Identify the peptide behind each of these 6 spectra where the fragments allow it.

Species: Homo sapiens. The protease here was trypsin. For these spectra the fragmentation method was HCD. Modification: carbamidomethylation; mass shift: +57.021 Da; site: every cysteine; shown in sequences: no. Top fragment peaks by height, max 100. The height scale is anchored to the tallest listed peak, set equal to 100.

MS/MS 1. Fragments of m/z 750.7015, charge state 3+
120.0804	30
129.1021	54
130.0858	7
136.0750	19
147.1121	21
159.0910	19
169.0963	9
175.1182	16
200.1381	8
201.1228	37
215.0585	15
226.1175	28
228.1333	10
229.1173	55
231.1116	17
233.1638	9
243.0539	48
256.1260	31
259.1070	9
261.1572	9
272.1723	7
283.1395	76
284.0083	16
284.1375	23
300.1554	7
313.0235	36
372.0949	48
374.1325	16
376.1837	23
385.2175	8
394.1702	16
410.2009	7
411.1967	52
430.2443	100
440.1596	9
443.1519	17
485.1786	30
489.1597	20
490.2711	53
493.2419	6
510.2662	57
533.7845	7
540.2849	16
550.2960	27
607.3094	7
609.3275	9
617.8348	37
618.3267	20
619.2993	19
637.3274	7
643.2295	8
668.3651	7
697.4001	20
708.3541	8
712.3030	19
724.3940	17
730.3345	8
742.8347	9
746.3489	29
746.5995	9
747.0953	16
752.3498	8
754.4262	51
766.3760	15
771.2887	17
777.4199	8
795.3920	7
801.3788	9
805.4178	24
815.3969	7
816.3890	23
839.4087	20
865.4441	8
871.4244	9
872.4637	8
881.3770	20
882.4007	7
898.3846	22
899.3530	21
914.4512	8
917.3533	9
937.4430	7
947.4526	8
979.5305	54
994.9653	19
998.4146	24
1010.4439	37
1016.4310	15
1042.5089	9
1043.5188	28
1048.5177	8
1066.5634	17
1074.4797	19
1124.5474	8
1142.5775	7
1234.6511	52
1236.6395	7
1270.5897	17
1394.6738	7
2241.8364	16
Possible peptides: {"EFDDPGQQVPASPQGPAVPWK": 0.90}
Chemical formula: C102H148N26O32
Bonds covered: 9 of 20
Species: Homo sapiens
Labelled peaks: [(120.0804, "Imm-F"), (129.1021, "y(1)-18"), (130.0858, "y(1)-17"), (147.1121, "y(1)"), (159.0910, "Imm-W"), (226.1175, "internal GPA"), (256.1260, "internal PAS"), (259.1070, "b(2)-18"), (283.1395, "internal PGQ"), (374.1325, "b(3)-18"), (411.1967, "internal PGQQ"), (430.2443, "y(3)"), (489.1597, "b(4)-18"), (490.2711, "y(9)^2"), (510.2662, "internal PGQQV"), (533.7845, "y(10)^2"), (550.2960, "internal PQGPAV"), (609.3275, "y(12)-17^2"), (617.8348, "y(12)^2"), (643.2295, "b(6)-18"), (697.4001, "y(6)"), (754.4262, "y(7)"), (771.2887, "b(7)-18"), (865.4441, "y(8)-17"), (872.4637, "y(17)^2"), (899.3530, "b(8)-18"), (917.3533, "b(8)"), (979.5305, "y(9)"), (998.4146, "b(9)-18"), (1016.4310, "b(9)"), (1066.5634, "y(10)"), (1234.6511, "y(12)")]

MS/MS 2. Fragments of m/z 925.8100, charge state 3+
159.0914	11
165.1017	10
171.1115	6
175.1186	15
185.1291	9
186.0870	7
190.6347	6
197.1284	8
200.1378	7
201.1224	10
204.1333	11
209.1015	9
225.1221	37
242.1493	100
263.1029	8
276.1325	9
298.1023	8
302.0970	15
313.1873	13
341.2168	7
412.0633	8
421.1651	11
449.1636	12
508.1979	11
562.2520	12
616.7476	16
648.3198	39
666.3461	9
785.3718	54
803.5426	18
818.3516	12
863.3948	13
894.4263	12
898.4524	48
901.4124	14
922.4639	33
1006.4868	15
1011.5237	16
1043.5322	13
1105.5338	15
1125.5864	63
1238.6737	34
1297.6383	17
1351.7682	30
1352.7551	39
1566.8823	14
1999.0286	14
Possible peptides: {"LQADDFLQDYTLLINILHSEDLGK with an M+1 precursor": 0.60, "LQADDFLQ[Deamidated]DYTLLINILHSEDLGK": 0.25}
Species: Homo sapiens
Labelled peaks (first sequence): [(171.1115, "internal LG"), (204.1333, "y(2)"), (225.1221, "b(2)-17"), (242.1493, "b(2)"), (263.1029, "internal DF"), (302.0970, "internal ADD"), (313.1873, "b(3)"), (341.2168, "internal LIN"), (449.1636, "internal ADDF"), (648.3198, "y(6)"), (785.3718, "y(7)"), (898.4524, "y(8)"), (1125.5864, "y(10)"), (1238.6737, "y(11)"), (1351.7682, "y(12)")]

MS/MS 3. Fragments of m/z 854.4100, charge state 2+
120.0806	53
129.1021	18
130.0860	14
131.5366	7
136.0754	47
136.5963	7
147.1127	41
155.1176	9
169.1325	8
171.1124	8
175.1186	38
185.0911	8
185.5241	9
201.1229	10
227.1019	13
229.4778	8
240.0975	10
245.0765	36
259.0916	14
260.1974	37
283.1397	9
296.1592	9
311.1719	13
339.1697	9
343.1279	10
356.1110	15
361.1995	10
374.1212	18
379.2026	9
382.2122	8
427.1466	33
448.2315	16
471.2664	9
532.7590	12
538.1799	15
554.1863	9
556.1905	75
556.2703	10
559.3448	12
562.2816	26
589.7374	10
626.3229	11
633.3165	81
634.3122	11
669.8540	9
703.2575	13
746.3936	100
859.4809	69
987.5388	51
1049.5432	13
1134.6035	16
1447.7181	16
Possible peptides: {"QADEEFQILANSWR with an M+1 precursor": 0.85}
Chemical formula: C75H111N21O25
Bonds covered: 9 of 13
Species: Homo sapiens
Labelled peaks: [(120.0806, "Imm-F"), (175.1186, "y(1)"), (245.0765, "internal DE"), (259.0916, "internal EE"), (356.1110, "internal DEE-18"), (361.1995, "y(2)"), (374.1212, "internal DEE"), (427.1466, "b(4)-17"), (448.2315, "y(3)"), (556.1905, "b(5)-17"), (562.2816, "y(4)"), (633.3165, "y(5)"), (703.2575, "b(6)-17"), (746.3936, "y(6)"), (859.4809, "y(7)"), (987.5388, "y(8)"), (1134.6035, "y(9)")]

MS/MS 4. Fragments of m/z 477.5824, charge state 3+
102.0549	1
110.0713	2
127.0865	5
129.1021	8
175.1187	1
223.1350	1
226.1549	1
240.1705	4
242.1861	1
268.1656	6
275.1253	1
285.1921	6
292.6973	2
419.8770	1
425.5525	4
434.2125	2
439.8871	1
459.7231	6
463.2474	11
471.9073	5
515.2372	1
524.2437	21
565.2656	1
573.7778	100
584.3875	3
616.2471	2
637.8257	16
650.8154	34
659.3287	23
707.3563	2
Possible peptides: {"[Carbamyl]-IKVENTEENRR": 0.99}
Chemical formula: C57H99N21O22
Bonds covered: 6 of 10
Species: Homo sapiens
Labelled peaks: [(102.0549, "Imm-E"), (129.1021, "a(1)"), (175.1187, "y(1)"), (223.1350, "y(3)^2"), (268.1656, "b(2)-17"), (285.1921, "b(2)"), (425.5525, "y(10)^3"), (459.7231, "y(7)^2"), (471.9073, "parent-17^3"), (515.2372, "y(8)-18^2"), (524.2437, "y(8)^2"), (565.2656, "y(9)-17^2"), (573.7778, "y(9)^2"), (637.8257, "y(10)^2")]

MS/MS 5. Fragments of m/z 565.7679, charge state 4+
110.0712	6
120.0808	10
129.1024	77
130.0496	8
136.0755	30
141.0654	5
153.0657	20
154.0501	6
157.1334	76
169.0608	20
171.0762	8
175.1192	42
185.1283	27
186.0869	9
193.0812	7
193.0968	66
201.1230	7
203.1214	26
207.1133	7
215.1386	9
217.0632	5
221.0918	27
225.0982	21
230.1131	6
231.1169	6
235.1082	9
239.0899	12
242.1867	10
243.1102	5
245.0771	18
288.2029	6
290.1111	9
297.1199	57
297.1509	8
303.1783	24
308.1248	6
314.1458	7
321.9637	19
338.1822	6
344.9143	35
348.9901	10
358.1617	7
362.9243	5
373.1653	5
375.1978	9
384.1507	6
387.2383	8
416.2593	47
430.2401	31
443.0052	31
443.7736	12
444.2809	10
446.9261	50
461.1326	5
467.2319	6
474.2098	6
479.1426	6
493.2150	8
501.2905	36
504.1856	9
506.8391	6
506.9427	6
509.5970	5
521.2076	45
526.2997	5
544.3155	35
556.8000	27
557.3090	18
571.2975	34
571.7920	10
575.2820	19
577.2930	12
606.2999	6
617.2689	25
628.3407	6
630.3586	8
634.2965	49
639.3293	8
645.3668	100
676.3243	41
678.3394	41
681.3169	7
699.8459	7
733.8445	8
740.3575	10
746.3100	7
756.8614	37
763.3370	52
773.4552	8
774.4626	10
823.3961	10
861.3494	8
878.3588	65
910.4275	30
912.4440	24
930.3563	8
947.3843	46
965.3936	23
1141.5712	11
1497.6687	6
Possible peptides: {"EGQSHLEDSM[Oxidation]EDLKTQLQR": 0.99}
Chemical formula: C91H150N28O37S
Bonds covered: 10 of 18
Species: Homo sapiens
Labelled peaks: [(110.0712, "Imm-H"), (169.0608, "b(2)-18"), (175.1192, "y(1)"), (297.1199, "b(3)-18"), (303.1783, "y(2)"), (338.1822, "internal SHL"), (358.1617, "internal LED"), (384.1507, "b(4)-18"), (387.2383, "y(6)^2"), (416.2593, "y(3)"), (443.7736, "y(7)^2"), (479.1426, "internal EDSM[Oxidation]"), (501.2905, "y(8)^2"), (521.2076, "b(5)-18"), (544.3155, "y(4)"), (556.8000, "y(9)-18^2"), (557.3090, "y(9)-17^2"), (628.3407, "y(5)-17"), (634.2965, "b(6)-18"), (639.3293, "y(10)^2"), (645.3668, "y(5)"), (740.3575, "y(12)^2"), (763.3370, "b(7)-18"), (773.4552, "y(6)"), (878.3588, "b(8)-18"), (965.3936, "b(9)-18")]

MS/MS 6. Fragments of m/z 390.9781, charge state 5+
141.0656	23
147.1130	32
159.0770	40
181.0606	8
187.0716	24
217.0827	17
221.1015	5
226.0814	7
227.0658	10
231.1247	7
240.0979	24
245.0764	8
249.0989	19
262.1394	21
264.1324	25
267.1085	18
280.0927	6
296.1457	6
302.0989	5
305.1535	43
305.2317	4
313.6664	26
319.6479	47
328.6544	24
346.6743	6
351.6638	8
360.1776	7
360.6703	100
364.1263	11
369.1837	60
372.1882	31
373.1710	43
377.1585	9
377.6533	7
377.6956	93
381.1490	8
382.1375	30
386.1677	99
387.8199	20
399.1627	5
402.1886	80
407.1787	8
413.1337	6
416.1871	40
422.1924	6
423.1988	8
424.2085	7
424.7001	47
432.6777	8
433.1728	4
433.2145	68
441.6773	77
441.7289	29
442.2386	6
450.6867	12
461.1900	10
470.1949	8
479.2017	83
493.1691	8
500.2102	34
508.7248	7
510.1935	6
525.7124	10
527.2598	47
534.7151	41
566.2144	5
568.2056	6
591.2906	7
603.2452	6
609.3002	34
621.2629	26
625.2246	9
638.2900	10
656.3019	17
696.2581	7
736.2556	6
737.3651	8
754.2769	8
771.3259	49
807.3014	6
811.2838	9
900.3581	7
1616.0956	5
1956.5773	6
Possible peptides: {"VKHEDQQQGEDEHQDK with an M+1 precursor": 0.90}
Chemical formula: C78H120N26O33
Bonds covered: 10 of 15
Species: Homo sapiens
Labelled peaks: [(147.1130, "y(1)"), (159.0770, "internal GE-28"), (187.0716, "internal GE"), (217.0827, "internal ED-28"), (227.0658, "internal ED-18"), (245.0764, "internal ED"), (249.0989, "internal HE-18"), (262.1394, "y(2)"), (264.1324, "y(4)^2"), (267.1085, "internal HE"), (296.1457, "b(5)-18^2"), (302.0989, "internal GED"), (305.1535, "b(5)^2"), (319.6479, "y(5)-18^2"), (328.6544, "y(5)^2"), (360.1776, "b(6)-18^2"), (360.6703, "b(6)-17^2"), (364.1263, "internal HED-18"), (369.1837, "b(6)^2"), (372.1882, "y(3)-18"), (373.1710, "y(3)-17"), (377.1585, "y(6)-18^2"), (377.6533, "y(6)-17^2"), (382.1375, "internal HED"), (386.1677, "y(6)^2"), (424.2085, "b(7)-18^2"), (424.7001, "b(7)-17^2"), (433.2145, "b(7)^2"), (441.6773, "y(7)-18^2"), (450.6867, "y(7)^2"), (470.1949, "y(8)-18^2"), (479.2017, "y(8)^2"), (500.2102, "internal DQQQ"), (510.1935, "internal HEDQ"), (527.2598, "y(4)"), (534.7151, "y(9)-17^2"), (591.2906, "b(5)-18"), (609.3002, "b(5)"), (638.2900, "y(5)-18"), (656.3019, "y(5)"), (737.3651, "b(6)"), (771.3259, "y(6)"), (900.3581, "y(7)")]